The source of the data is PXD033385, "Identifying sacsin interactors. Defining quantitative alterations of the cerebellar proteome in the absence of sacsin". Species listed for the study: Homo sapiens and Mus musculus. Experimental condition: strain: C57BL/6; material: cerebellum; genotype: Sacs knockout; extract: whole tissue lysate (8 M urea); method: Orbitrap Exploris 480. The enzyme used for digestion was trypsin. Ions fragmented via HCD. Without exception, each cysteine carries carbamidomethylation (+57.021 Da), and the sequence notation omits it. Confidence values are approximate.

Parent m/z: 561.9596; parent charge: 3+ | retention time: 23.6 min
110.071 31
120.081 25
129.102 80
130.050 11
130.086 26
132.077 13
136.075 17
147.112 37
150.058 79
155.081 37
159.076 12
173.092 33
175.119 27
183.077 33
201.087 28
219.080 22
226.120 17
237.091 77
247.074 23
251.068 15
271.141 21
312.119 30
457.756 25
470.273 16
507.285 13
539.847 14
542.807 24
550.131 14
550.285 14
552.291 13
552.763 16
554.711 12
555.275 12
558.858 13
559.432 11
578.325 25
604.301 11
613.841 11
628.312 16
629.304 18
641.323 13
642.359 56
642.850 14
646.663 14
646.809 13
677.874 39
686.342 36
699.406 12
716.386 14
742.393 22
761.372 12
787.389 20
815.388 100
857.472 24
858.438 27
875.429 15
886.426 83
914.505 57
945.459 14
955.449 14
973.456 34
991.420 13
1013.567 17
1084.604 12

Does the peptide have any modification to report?
No, none to report.

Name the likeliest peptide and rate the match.
1. EAEAGAAAVGPSREQLK (0.99)

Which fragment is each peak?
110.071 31 ?
120.081 25 ?
129.102 80 y1-H2O
130.050 11 ?
130.086 26 y1-NH3
132.077 13 ?
136.075 17 ?
147.112 37 y1
150.058 79 ?
155.081 37 ?
159.076 12 ?
173.092 33 a2
175.119 27 ?
183.077 33 b2-H2O
201.087 28 b2
219.080 22 ?
226.120 17 ?
237.091 77 ?
247.074 23 ?
251.068 15 ?
271.141 21 internal-AGAA
312.119 30 b3-H2O
457.756 25 y8 2+
470.273 16 ?
507.285 13 y9 2+
539.847 14 ?
542.807 24 y10 2+
550.131 14 ?
550.285 14 ?
552.291 13 ?
552.763 16 ?
554.711 12 ?
555.275 12 ?
558.858 13 ?
559.432 11 ?
578.325 25 y11 2+
604.301 11 ?
613.841 11 y12 2+
628.312 16 ?
629.304 18 ?
641.323 13 ?
642.359 56 y13 2+
642.850 14 ?
646.663 14 ?
646.809 13 ?
677.874 39 y14 2+
686.342 36 ?
699.406 12 ?
716.386 14 ?
742.393 22 y15 2+
761.372 12 ?
787.389 20 ?
815.388 100 ?
857.472 24 y7
858.438 27 ?
875.429 15 ?
886.426 83 ?
914.505 57 y8
945.459 14 ?
955.449 14 ?
973.456 34 ?
991.420 13 ?
1013.567 17 y9
1084.604 12 y10

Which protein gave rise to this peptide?
Vacuolar protein sorting-associated protein 18 homolog (Vps18, Q8R307, Mus musculus), residues 917 to 933.

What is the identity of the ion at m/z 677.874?
The peak at m/z 677.874 belongs to y14 2+, i.e. the last 14 residues (AGAAAVGPSREQLK), charge 2+.

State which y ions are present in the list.
y1, y7, y8, y9, y10, y11, y12, y13, y14 and y15.

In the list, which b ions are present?
b2.